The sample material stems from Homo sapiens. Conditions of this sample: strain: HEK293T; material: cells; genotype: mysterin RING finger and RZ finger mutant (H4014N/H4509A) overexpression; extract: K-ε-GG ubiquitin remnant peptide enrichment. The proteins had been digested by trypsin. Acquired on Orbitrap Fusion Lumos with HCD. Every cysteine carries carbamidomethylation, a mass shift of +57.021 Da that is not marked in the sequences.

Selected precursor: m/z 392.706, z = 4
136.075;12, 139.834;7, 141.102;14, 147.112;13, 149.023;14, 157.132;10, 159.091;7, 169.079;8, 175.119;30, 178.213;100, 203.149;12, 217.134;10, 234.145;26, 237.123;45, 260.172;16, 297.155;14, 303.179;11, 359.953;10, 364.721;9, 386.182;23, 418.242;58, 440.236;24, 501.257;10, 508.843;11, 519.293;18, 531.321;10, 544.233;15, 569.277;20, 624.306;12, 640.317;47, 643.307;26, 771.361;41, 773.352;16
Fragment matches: y(1) +R 175.119; y(2) +Q 303.179; y(3) +H 440.236; y(4) +E 569.277; y(5) +A 640.317; y(6) +M 771.361; y(6)++ 386.182; b(10)-H2O++ 624.306
Candidate peptides:
  K(+114.04)QLEALMAEHQR	very strong
Elemental formula: C65H110N22O21S | Calculated monoisotopic mass: 1566.7937 Da | Explained intensity: 30% | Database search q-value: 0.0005 | Source protein: Pericentriolar material 1 protein (PCM1, Q15154) | Residues: 841-852 | Observed mass: 1566.795 Da